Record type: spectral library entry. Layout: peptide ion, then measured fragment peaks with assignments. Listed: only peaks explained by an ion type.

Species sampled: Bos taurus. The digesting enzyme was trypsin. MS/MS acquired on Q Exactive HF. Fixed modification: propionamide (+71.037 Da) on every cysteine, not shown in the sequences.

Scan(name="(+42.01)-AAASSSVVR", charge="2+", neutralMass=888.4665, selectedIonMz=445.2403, ms2=[(72.0813, 20, "V immonium"), (86.0606, 7, "a1"), (114.0554, 10, "b1"), (115.0870, 19, "internal-AA-CO"), (143.0818, 16, "internal-AA"), (157.0972, 6, "a2"), (159.0755, 4, "internal-AS"), (175.0703, 3, "internal-SS"), (175.1190, 16, "y1"), (185.0919, 100, "b2"), (187.1060, 2, "internal-SV"), (212.1032, 3, "internal-AAS-H2O"), (228.1338, 13, "a3"), (230.1125, 6, "internal-AAS"), (256.1289, 26, "b3"), (265.1590, 4, "y5-H2O++"), (274.1884, 6, "y2"), (308.6750, 4, "y6-H2O++"), (325.1527, 4, "b4-H2O"), (343.1607, 5, "b4"), (344.1907, 6, "y7-H2O++"), (373.2564, 5, "y3"), (379.7097, 6, "y8-H2O++"), (460.2892, 15, "y4"), (529.3083, 3, "y5-H2O"), (547.3203, 35, "y5"), (634.3507, 60, "y6"), (705.3871, 21, "y7"), (776.4197, 4, "y8")])
Estimated confidence: very high